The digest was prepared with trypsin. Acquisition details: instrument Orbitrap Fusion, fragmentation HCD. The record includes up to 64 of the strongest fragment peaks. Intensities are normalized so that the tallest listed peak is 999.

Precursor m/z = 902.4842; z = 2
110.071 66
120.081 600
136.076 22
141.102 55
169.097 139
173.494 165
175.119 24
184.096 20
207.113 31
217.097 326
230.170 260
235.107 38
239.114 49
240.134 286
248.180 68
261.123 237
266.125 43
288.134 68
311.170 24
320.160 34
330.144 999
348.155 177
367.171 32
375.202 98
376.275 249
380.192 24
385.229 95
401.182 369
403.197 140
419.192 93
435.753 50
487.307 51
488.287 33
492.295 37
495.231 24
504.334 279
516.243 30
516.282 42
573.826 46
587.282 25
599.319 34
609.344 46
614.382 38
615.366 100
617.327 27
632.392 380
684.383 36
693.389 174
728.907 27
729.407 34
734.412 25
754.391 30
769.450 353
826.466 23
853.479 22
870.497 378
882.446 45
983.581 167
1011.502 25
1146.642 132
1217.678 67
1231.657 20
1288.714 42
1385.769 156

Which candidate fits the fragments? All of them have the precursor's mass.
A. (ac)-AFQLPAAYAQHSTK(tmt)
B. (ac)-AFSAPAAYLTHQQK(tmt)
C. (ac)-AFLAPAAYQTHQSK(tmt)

(ac)-AFSAPAAYLTHQQK(tmt), candidate B.

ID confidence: high
Fragment ions: 110.071 imm(H), 120.081 imm(F), 136.076 imm(Y), 141.102 int(AP-CO), 169.097 int(AP), 207.113 int(FS-CO), 217.097 int(FS-H2O), 230.170 whole tag, 235.107 int(FS), 239.114 int(TH), 240.134 int(APA), 261.123 b2, 266.125 int(HQ), 311.170 int(APAA), 320.160 a3, 330.144 b3-H2O, 348.155 b3, 367.171 int(THQ), 376.275 y1, 401.182 b4-H2O, 403.197 int(FSAP), 419.192 b4, 487.307 y2-NH3, 495.231 int(THQQ), 504.334 y2, 516.243 b5, 516.282 int(PAAYL), 573.826 y7++, 587.282 b6, 609.344 y8++, 614.382 y3-H2O, 615.366 y3-NH3, 617.327 int(PAAYLT), 632.392 y3, 684.383 y10-H2O++, 693.389 y10++, 728.907 y11++, 729.407 y11++ 13C, 769.450 y4, 853.479 y5-NH3, 870.497 y5, 983.581 y6, 1146.642 y7, 1217.678 y8, 1288.714 y9, 1385.769 y10